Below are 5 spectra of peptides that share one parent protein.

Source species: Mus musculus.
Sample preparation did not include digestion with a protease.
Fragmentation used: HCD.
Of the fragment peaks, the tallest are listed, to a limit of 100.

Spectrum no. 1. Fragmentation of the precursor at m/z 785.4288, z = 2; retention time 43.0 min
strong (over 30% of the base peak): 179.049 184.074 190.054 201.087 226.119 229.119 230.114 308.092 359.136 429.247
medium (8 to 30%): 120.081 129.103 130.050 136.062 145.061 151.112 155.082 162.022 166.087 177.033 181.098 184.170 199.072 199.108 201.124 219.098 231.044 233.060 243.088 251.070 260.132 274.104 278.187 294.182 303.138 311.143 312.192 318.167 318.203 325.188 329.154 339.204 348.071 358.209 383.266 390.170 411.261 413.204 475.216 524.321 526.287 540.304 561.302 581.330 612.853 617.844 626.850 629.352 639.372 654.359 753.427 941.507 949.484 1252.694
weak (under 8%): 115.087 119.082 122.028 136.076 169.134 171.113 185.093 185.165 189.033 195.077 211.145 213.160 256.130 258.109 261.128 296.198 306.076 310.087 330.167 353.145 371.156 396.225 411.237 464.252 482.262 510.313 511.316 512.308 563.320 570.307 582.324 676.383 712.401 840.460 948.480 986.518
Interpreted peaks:
219.098  y2 +EA
318.167  y3 +V
629.352  y6 +PTL
230.114  b2 +TQ
358.209  b3 +K
429.247  b4 +A
654.359  b6 +PQ
753.427  b7 +V
840.460  b8 +S
941.507  b9 +T
570.307  b11++ +PT
1252.694  b12 +L
626.850  b12++
676.383  b13++ +V
201.087  y2-H2O
411.237  b4-H2O
561.302  b11-H2O++
617.844  b12-H2O++
294.182  int(PTL-H2O)
312.192  int(PTL)
325.188  int(PQV)
396.225  int(APQV)
411.261  int(PTLV)
540.304  int(PTLVE)
Likeliest peptide: TQKAPQVSTPTLVEA
Confidence: very strong

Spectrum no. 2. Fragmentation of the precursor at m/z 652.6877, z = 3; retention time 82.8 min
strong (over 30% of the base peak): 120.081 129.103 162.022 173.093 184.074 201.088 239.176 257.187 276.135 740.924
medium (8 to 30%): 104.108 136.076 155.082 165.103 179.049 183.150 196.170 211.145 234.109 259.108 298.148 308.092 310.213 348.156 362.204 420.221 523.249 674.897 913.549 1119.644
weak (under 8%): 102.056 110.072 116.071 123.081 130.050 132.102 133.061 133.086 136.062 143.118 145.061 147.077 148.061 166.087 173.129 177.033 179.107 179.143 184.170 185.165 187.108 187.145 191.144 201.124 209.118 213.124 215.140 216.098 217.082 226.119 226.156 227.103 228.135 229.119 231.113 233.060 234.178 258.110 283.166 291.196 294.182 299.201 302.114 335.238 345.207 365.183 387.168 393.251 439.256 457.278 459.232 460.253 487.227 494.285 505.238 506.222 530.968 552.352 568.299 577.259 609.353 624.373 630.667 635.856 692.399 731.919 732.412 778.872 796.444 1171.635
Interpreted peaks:
133.061  y1 +N
234.109  y2 +T
362.204  y3 +K
913.549  y8
457.278  y8++
1171.635  y10 +EE
635.856  y11++ +V
692.399  y12++ +L
740.924  y13++ +P
201.088  b2 +AE
348.156  b3 +F
216.098  y2-H2O
217.082  y2-NH3
731.919  y13-H2O++
732.412  y13-NH3++
796.444  y14-NH3++
173.093  a2
310.213  int(PLV)
439.256  int(PLVE)
552.352  int(PKNLV)
568.299  int(PLVEE)
102.056  E immonium
120.081  F immonium
Likeliest peptide: AEFQPLVEEPKNLVKTN
Confidence: very strong

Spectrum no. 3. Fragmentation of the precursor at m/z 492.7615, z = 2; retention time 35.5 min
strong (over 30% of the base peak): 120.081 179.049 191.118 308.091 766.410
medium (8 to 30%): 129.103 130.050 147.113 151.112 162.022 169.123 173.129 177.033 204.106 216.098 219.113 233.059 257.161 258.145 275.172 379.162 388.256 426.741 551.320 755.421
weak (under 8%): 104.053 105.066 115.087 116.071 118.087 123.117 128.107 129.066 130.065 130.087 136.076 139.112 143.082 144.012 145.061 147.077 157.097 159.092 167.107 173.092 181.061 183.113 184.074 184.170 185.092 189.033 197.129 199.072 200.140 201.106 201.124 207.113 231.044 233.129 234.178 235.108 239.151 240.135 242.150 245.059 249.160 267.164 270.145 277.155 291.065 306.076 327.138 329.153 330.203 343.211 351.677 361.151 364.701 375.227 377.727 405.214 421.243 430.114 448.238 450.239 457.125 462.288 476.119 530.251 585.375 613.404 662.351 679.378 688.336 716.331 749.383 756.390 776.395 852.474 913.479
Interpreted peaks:
147.113  y1 +K
275.172  y2 +Q
388.256  y3 +L
551.320  y4 +Y
679.378  y5 +Q
766.410  y6 +S
913.479  y7 +F
219.113  b2 +AF
129.103  y1-H2O
130.087  y1-NH3
257.161  y2-H2O
258.145  y2-NH3
662.351  y5-NH3
749.383  y6-NH3
448.238  y7-H2O++
191.118  a2
207.113  int(FS-CO)
216.098  int(SQ)
235.108  int(FS)
242.150  int(LQ)
249.160  int(YL-CO)
277.155  int(YL)
361.151  int(SQY-H2O)
379.162  int(SQY)
405.214  int(QYL)
120.081  F immonium
136.076  Y immonium
Likeliest peptide: AFSQYLQK
Confidence: very strong

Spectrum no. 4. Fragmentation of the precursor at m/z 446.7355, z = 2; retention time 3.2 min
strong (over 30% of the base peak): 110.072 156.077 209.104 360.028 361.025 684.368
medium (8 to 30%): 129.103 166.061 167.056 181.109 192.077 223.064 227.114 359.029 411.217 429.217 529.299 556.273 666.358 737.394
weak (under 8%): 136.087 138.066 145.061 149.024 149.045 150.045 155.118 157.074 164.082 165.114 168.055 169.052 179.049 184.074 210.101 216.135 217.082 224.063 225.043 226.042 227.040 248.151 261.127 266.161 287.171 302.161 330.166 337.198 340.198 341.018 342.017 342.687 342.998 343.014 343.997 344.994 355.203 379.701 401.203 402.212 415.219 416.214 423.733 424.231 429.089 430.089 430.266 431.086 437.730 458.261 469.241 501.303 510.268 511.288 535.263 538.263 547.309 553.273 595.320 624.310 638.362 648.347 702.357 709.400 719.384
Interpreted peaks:
156.077  y1 +H
227.114  y2 +A
340.198  y3 +I
469.241  y4 +E
556.273  y5 +S
684.368  y6 +K
342.687  y6++
411.217  y7++ +H
209.104  b2 +AH
337.198  b3 +K
424.231  b4 +S
553.273  b5 +E
666.358  b6 +I
737.394  b7 +A
138.066  y1-H2O
538.263  y5-H2O
402.212  y7-H2O++
535.263  b5-H2O
648.347  b6-H2O
719.384  b7-H2O
181.109  a2
638.362  a6
709.400  a7
437.730  precursor-H2O++
216.135  int(KS)
217.082  int(SE)
266.161  int(HK)
330.166  int(SEI)
401.203  int(SEIA)
458.261  int(KSEI)
110.072  H immonium
Likeliest peptide: AHKSEIAH
Confidence: very strong

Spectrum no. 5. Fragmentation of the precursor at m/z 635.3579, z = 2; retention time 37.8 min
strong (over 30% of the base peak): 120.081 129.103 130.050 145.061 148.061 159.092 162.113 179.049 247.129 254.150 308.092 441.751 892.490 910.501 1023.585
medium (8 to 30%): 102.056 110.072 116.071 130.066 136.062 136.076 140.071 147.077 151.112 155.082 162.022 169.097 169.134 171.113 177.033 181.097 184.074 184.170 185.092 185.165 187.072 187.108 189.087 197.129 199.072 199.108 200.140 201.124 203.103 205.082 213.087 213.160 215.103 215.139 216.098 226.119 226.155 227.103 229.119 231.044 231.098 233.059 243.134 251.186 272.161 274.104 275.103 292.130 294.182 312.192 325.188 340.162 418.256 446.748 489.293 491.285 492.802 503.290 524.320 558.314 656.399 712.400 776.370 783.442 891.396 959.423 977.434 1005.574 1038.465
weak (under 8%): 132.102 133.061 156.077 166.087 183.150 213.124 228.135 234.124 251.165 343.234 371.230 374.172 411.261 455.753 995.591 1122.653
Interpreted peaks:
148.061  y1 +E
247.129  y2 +V
558.314  y5 +PTL
200.140  b2 +KA
524.320  b5 +PQV
712.400  b7 +ST
910.501  b9 +PT
455.753  b9++
1023.585  b10 +L
1122.653  b11 +V
130.050  y1-H2O
229.119  y2-H2O
892.490  b9-H2O
446.748  b9-H2O++
1005.574  b10-H2O
503.290  b10-H2O++
995.591  a10
294.182  int(PTL-H2O)
312.192  int(PTL)
325.188  int(PQV)
411.261  int(PTLV)
102.056  E immonium
Likeliest peptide: KAPQVSTPTLVE
Confidence: very strong

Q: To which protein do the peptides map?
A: Albumin (Alb, P07724).

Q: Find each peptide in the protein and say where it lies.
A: AHKSEIAH (26-33), AFSQYLQK (50-57), AEFQPLVEEPKNLVKTN (399-415), TQKAPQVSTPTLVEA (436-450), KAPQVSTPTLVE (438-449).

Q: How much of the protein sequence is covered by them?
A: Coverage: 48 of 608 residues, 8%.